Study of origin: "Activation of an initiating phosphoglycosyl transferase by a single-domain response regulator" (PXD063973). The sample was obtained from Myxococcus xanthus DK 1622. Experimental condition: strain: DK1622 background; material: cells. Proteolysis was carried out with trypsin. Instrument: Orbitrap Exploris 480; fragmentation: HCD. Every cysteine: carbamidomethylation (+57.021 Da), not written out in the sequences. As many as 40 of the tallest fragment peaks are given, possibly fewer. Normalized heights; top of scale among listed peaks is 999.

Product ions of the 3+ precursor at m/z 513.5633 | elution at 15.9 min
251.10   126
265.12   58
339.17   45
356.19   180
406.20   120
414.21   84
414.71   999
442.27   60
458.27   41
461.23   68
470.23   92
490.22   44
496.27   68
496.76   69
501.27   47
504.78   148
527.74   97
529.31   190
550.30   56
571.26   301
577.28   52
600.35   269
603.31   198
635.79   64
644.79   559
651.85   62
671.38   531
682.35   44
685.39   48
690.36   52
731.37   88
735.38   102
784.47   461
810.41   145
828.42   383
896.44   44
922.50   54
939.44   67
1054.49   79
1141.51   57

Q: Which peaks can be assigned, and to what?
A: 251.10: b2 | 461.23: y8-H2O 2+ | 470.23: y8 2+ | 527.74: y9 2+ | 550.30: y4-NH3 | 571.26: y10 2+ | 635.79: y11-H2O 2+ | 644.79: y11 2+ | 682.35: y5 | 735.38: y6-H2O | 810.41: y7 | 939.44: y8 | 1054.49: y9 | 1141.51: y10

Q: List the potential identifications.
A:
  SYFSDEGADRYTK | high

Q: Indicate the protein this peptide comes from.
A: Medium-chain fatty acid--CoA ligase (alkK, Q1CYM5), residues 397 to 409.

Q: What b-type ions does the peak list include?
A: b2.

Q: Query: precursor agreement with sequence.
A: The calculated value is m/z 513.5634, and the resulting error is -0.3 ppm.

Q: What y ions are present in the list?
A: y5, y7, y8, y9, y10 and y11.